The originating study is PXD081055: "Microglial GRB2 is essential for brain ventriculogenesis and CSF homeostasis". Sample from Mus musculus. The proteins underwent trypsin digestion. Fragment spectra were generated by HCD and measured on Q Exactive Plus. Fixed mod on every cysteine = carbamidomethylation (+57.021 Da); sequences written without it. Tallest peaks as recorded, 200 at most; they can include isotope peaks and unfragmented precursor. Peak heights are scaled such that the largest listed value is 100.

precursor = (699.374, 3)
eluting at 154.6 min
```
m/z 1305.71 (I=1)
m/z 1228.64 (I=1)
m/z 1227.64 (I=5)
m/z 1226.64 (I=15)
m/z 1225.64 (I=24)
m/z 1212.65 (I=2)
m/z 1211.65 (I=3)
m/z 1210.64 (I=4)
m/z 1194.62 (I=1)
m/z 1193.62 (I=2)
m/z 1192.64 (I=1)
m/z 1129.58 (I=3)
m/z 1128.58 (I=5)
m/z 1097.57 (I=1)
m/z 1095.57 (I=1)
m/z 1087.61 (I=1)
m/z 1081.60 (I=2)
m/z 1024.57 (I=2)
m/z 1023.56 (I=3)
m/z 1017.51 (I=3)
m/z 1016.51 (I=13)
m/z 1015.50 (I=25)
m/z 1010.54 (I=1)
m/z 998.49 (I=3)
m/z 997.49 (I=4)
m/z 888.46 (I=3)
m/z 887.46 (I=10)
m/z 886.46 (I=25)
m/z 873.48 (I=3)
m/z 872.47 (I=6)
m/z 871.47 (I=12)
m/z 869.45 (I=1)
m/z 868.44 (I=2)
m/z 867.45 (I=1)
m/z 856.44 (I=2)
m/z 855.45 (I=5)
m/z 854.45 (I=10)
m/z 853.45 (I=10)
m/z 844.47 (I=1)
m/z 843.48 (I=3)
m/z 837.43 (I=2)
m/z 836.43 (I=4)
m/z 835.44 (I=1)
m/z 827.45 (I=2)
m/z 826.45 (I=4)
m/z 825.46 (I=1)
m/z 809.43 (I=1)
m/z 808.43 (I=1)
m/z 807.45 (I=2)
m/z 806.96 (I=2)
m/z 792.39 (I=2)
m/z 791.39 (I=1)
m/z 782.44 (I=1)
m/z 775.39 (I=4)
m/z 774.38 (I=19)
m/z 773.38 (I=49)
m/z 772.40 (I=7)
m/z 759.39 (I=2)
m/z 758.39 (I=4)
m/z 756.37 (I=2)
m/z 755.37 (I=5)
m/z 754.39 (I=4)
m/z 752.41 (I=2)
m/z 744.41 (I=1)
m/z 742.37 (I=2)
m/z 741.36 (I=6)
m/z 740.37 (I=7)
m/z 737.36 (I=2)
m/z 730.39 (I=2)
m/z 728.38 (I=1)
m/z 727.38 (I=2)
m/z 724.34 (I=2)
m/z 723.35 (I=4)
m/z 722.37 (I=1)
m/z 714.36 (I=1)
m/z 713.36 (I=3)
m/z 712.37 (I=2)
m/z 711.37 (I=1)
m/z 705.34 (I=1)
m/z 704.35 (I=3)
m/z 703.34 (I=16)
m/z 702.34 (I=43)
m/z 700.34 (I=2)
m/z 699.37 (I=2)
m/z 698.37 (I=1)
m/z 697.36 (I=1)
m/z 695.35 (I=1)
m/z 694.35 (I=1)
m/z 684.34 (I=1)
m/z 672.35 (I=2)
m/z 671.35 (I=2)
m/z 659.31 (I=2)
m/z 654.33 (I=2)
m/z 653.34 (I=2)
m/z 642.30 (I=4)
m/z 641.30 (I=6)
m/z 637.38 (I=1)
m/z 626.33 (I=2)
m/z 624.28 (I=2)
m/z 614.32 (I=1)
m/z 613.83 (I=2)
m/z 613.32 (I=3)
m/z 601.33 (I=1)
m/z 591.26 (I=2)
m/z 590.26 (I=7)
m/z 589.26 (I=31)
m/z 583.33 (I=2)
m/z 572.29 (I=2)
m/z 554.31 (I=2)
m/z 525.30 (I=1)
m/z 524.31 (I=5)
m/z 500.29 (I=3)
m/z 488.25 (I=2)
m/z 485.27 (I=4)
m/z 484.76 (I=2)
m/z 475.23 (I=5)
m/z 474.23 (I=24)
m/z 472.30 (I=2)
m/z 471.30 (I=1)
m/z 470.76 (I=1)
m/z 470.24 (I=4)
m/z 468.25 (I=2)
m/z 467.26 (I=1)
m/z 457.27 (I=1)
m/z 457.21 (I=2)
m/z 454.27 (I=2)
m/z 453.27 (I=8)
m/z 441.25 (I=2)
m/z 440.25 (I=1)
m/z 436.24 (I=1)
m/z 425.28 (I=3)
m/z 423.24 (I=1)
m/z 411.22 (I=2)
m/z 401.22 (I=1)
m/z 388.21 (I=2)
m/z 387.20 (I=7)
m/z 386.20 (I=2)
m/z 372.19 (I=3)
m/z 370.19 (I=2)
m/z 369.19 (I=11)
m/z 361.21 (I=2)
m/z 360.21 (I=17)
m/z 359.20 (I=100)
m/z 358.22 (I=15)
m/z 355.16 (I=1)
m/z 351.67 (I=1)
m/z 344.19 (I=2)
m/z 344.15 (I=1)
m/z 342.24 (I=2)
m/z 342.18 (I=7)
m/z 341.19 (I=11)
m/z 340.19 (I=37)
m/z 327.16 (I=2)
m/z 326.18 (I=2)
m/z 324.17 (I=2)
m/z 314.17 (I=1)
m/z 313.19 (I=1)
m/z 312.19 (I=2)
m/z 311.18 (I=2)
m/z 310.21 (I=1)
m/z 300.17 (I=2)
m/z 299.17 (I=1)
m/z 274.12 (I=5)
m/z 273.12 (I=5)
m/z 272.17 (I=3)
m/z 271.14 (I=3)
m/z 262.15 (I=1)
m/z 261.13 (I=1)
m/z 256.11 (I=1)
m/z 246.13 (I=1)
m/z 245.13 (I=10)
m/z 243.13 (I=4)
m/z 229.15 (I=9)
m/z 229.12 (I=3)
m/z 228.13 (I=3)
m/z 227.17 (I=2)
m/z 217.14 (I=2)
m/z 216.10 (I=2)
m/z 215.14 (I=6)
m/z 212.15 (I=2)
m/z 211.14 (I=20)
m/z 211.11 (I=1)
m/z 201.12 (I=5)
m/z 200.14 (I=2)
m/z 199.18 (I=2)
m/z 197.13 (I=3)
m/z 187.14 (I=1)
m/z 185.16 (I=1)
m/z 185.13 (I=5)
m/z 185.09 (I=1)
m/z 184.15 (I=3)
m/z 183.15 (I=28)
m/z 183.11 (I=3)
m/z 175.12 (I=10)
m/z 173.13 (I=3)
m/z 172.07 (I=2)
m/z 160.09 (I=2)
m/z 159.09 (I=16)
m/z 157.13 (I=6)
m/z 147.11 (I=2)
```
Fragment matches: 175.12 (y1); 262.15 (y2); 359.20 (y3); 474.23 (y4); 589.26 (y5); 702.34 (y6); 351.67 (y6(2+)); 773.38 (y7); 886.46 (y8); 1015.50 (y9); 1128.58 (y10); 1225.64 (y11); 613.32 (y11(2+)); 201.12 (b2); 387.20 (b3); 500.29 (b4); 601.33 (b5); 772.40 (b7); 871.47 (b8); 1081.60 (b10); 1210.64 (b11); 341.19 (y3-H2O); 342.18 (y3-NH3); 457.21 (y4-NH3); 997.49 (y9-H2O); 183.11 (b2-H2O); 369.19 (b3-H2O); 583.33 (b5-H2O); 697.36 (b6-H2O); 754.39 (b7-H2O); 755.37 (b7-NH3); 853.45 (b8-H2O); 854.45 (b8-NH3); 1192.64 (b11-H2O); 1193.62 (b11-NH3); 1305.71 (b12-H2O); 173.13 (a2); 843.48 (a8); 157.13 (internal IA-CO); 172.07 (internal NG); 183.15 (internal PI-CO); 185.09 (internal PS); 185.13 (internal IA); 187.14 (internal LT-CO); 197.13 (internal VP); 211.14 (internal PI); 215.14 (internal LT); 216.10 (internal TN); 229.12 (internal LD); 243.13 (internal IE); 256.11 (internal SW-H2O); 271.14 (internal NGV); 272.17 (internal WL-CO); 273.12 (internal TNG); 274.12 (internal SW); 300.17 (internal WL); 310.21 (internal VPI); 314.17 (internal EIA); 340.19 (internal PIE); 344.15 (internal LDD); 372.19 (internal TNGV); 386.20 (internal LTNG); 401.22 (internal WLT); 453.27 (internal PIEI); 488.25 (internal SWLT); 524.31 (internal PIEIA); 159.09 (W immonium); 160.09 (W immonium M+1); 184.15 (internal PI-CO M+1); 212.15 (internal PI M+1); 360.21 (y3 M+1); 361.21 (y3 M+2); 370.19 (b3-H2O M+1); 388.21 (b3 M+1); 454.27 (internal PIEI M+1); 475.23 (y4 M+1); 590.26 (y5 M+1); 591.26 (y5 M+2); 613.83 (y11(2+) M+1); 698.37 (b6-H2O M+1); 703.34 (y6 M+1); 704.35 (y6 M+2); 756.37 (b7-NH3 M+1); 774.38 (y7 M+1); 775.39 (y7 M+2); 855.45 (b8-NH3 M+1); 856.44 (b8-NH3 M+2); 872.47 (b8 M+1); 873.48 (b8 M+2); 887.46 (y8 M+1); 998.49 (y9-H2O M+1); 1016.51 (y9 M+1); 1017.51 (y9 M+2); 1129.58 (y10 M+1); 1194.62 (b11-NH3 M+1); 1211.65 (b11 M+1); 1212.65 (b11 M+2); 1226.64 (y11 M+1); 1227.64 (y11 M+2); 1228.64 (y11 M+3)
What it could be:
- ISWLTNGVPIEIALDDPSR (very high)
Modified residues: none
Molecular formula: C94H150N24O30
Explained intensity: 78%
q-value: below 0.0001
From protein: Neuronal cell adhesion molecule (Nrcam, Q810U4)
Measured neutral mass: 2095.100 Da